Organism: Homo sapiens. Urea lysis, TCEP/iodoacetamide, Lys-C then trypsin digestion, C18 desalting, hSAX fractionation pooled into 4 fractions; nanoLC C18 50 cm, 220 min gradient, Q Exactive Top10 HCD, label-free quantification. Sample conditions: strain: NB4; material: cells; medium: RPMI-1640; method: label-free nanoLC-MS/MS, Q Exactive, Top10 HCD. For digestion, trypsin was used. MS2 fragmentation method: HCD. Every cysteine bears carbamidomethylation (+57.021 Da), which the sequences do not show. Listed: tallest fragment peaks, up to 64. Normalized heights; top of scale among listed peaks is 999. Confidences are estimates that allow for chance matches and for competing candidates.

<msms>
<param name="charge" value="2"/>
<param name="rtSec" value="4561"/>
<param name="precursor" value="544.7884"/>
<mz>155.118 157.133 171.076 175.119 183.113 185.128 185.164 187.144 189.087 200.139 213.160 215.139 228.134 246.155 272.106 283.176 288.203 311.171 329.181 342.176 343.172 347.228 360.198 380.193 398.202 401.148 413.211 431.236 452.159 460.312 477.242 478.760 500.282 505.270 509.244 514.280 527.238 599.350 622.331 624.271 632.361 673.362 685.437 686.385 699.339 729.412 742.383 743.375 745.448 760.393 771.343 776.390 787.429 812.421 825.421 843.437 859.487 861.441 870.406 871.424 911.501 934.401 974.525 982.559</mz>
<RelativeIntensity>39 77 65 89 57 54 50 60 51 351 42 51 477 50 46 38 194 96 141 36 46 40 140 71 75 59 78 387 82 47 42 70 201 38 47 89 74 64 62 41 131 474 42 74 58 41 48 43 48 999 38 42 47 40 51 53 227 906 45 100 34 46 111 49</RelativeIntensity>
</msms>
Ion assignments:
mz,ion
175.119,y1
246.155,y2
360.198,y3
431.236,y4
673.362,y6
760.393,y7
861.441,y8
974.525,y9
228.134,b2
329.181,b3
343.172,y3-NH3
742.383,y7-H2O
478.760,y9-H2O²⁺
311.171,b3-H2O
398.202,b4-H2O
200.139,a2
157.133,internal LA-CO
171.076,internal TS-H2O
185.128,internal LA
187.144,internal LT-CO
189.087,internal TS
215.139,internal LT
Candidate peptides: {"(+43.01)-ALTSELANAR": "99%"}
Modifications: carbamylation on the N-terminus
Chemical formula: C44H77N15O17
Monoisotopic mass: 1087.5622 Da
Mass error: +0.1 ppm
Taxon: Homo sapiens
Measured neutral mass: 1087.562 Da